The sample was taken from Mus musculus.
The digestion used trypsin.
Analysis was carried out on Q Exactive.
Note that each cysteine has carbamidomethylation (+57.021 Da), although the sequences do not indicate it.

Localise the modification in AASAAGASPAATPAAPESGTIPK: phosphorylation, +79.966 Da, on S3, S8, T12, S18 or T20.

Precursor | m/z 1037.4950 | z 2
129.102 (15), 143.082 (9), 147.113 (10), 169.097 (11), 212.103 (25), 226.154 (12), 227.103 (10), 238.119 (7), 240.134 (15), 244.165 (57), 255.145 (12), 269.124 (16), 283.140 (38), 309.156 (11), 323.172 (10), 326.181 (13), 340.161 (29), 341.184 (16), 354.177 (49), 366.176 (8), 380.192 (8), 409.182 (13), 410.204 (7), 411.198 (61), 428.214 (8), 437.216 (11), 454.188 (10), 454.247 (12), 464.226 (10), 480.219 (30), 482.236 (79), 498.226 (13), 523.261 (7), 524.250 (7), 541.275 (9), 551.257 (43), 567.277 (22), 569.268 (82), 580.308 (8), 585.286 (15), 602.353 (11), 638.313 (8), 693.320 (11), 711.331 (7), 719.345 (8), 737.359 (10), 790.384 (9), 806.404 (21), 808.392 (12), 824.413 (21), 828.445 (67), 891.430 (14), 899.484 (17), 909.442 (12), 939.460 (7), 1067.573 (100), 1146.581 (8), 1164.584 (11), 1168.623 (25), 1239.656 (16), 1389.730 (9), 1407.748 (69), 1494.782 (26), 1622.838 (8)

Answer: S3 (AAS[+79.9663]AAGASPAATPAAPESGTIPK). Checked against y16 at 1494.782 and y18 at 1622.838: S3 fits, no fit for S8. With the modification on S3 there is a fit to y12 at 1168.623, y15 at 1407.748 and y16 at 1494.782; with it on T12 there is not. It is S3, and not S18, that fits y8 at 828.445, y11 at 1067.573 and y15 at 1407.748.

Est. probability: 0.99
Explained peaks:
| m/z | ion |
|---|---|
| 1067.573 | y11 |
| 569.268 | b8-H3PO4 |
| 482.236 | b7-H3PO4 |
| 1407.748 | y15 |
| 828.445 | y8 |
| 411.198 | b6-H3PO4 |
| 244.165 | y2 |
| 354.177 | b5-H3PO4 |
| 283.140 | b4-H3PO4 |
| 1494.782 | y16 |
| 212.103 | b3-H3PO4 |
| 1168.623 | y12 |
| 899.484 | y9 |
| 1239.656 | y13 |
| 341.184 | int(PAAT) |
| 240.134 | int(PAA) |
| 585.286 | int(PESGTI) |
| 129.102 | y1-H2O |
| 226.154 | y2-H2O |
| 808.392 | b11-H3PO4 |
| 909.442 | b12-H3PO4 |
| 602.353 | y6 |
| 169.097 | int(PA) |
| 147.113 | y1 |
| 227.103 | int(PE) |
| 737.359 | b10-H3PO4 |
| 143.082 | b2 |
| 1389.730 | y15-H2O |
| 1622.838 | y18 |